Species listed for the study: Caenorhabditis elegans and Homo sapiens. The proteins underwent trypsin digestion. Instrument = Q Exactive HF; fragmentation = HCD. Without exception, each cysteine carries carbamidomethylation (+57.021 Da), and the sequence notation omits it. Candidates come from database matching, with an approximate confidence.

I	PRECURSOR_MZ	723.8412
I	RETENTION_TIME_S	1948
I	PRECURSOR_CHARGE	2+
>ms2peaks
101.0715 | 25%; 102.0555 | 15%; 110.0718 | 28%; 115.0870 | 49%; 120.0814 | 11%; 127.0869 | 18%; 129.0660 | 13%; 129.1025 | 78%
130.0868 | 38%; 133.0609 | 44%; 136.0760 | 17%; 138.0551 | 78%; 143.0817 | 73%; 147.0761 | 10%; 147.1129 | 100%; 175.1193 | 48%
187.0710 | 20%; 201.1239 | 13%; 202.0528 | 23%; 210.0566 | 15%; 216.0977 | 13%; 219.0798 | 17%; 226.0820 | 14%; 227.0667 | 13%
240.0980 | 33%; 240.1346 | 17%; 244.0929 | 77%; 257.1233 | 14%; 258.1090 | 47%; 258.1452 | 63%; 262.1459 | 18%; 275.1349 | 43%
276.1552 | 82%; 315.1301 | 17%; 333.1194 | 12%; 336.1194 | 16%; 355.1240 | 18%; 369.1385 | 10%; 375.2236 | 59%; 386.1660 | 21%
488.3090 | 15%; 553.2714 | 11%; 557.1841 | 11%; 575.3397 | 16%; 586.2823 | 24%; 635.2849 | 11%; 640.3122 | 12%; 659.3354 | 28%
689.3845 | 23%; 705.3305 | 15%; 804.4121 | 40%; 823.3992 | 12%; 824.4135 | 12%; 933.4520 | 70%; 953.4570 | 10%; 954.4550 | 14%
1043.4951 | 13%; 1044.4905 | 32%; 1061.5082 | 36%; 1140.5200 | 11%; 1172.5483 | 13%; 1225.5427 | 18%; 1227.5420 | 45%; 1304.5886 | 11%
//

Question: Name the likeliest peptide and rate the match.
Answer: AADQQEDNSLVEK
Confidence: secure

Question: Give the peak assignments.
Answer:
y1: 147.1129
y2: 276.1552
y3: 375.2236
y4: 488.3090
y5: 575.3397
y6: 689.3845
y7: 804.4121
y8: 933.4520
y9: 1061.5082
y11: 1304.5886
b2: 143.0817
b3: 258.1090
b4: 386.1660
y1-H2O: 129.1025
y1-NH3: 130.0868
y2-H2O: 258.1452
y9-H2O: 1043.4951
y9-NH3: 1044.4905
y10-NH3: 1172.5483
y10-H2O²⁺: 586.2823
b3-H2O: 240.0980
b4-NH3: 369.1385
a2: 115.0870
internal AD: 187.0710
internal SL: 201.1239
internal DQ-CO: 216.0977
internal DQ: 244.0929
internal QQ: 257.1233
internal ADQ: 315.1301
Q immonium: 101.0715
E immonium: 102.0555